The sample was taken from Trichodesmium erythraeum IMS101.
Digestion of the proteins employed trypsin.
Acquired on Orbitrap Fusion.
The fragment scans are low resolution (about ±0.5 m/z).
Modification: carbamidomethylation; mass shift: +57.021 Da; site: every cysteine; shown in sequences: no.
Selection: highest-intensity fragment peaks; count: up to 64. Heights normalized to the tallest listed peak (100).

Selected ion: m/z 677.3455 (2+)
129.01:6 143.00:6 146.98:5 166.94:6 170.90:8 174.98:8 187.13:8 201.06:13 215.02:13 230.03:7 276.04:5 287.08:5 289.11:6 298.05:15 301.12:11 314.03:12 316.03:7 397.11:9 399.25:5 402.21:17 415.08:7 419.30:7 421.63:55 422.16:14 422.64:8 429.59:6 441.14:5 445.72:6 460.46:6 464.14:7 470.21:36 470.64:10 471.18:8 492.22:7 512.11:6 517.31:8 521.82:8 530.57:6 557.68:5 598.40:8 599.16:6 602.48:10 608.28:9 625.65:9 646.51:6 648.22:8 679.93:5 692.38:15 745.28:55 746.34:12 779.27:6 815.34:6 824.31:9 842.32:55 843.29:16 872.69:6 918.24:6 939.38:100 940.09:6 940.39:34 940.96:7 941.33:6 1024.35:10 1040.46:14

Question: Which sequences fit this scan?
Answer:
1) VDVTPPPMDINR (confidence 0.99)

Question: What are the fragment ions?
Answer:
ion	m/z
y1 +R	174.98
y2 +N	289.11
y3 +I	402.21
y4 +D	517.31
y5 +M	648.22
y6 +P	745.28
y7 +P	842.32
y7^2	421.63
y8 +P	939.38
y8^2	470.21
y9 +T	1040.46
b2 +VD	215.02
b3 +V	314.03
b4 +T	415.08
b5 +P	512.11
y7-18	824.31
b4-18	397.11
a2	187.13
y6 isotope	746.34
y7 isotope	843.29

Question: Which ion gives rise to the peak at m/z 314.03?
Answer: m/z 314.03: b3, the first 3 residues (VDV), charge 1+.